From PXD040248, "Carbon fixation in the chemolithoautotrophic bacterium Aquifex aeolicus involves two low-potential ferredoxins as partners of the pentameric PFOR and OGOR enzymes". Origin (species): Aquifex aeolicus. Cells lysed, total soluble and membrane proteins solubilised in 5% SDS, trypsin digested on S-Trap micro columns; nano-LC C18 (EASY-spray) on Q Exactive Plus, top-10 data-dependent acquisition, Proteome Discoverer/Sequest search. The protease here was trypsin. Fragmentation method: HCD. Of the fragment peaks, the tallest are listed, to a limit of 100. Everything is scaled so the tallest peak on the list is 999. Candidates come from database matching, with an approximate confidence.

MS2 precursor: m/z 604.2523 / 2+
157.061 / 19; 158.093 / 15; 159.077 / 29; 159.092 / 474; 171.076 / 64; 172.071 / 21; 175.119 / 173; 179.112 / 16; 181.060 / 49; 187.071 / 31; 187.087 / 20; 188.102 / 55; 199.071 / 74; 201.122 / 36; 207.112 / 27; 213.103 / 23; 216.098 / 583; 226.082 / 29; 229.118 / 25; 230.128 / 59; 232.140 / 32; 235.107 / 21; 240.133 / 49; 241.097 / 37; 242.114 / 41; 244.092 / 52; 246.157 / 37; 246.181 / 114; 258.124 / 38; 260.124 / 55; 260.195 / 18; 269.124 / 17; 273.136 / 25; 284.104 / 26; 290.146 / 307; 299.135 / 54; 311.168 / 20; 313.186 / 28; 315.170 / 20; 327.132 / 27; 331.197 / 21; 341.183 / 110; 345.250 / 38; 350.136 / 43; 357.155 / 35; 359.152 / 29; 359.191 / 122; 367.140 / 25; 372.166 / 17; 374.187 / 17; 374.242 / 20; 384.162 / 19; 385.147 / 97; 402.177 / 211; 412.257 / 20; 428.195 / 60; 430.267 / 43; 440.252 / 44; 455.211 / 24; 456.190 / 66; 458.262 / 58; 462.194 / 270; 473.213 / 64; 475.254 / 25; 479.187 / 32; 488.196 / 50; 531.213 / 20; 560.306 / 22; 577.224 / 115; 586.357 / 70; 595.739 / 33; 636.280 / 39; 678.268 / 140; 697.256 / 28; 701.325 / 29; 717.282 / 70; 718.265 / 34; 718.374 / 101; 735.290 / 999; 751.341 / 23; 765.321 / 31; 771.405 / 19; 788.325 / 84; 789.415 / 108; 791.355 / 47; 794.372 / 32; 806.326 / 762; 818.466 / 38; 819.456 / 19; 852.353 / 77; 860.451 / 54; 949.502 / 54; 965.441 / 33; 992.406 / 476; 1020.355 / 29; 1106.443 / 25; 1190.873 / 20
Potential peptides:
- TNWAGTDGDDR, 99%
Formula: C48H70N16O21
Precursor mass error: -0.1 ppm
Bonds covered: 9 of 10
From protein: Porin (aq_1862, O67714)
Taxon: Aquifex aeolicus
Termini: one end was not made by the enzyme
Identified fragments: 158.093 -> y1-NH3, 159.077 -> int. GT, 159.092 -> Imm-W, 175.119 -> y1, 188.102 -> a2, 199.071 -> b2-NH3, 216.098 -> b2, 230.128 -> int. WA-CO, 258.124 -> int. WA, 290.146 -> y2, 372.166 -> int. NWA, 384.162 -> b3-H2O, 385.147 -> b3-NH3, 402.177 -> b3, 456.190 -> b4-NH3, 462.194 -> y4, 473.213 -> b4, 488.196 -> y9-NH3²⁺, 577.224 -> y5, 595.739 -> precursor-NH3²⁺, 678.268 -> y6, 717.282 -> y7-H2O, 718.265 -> y7-NH3, 735.290 -> y7, 806.326 -> y8, 992.406 -> y9, 1106.443 -> y10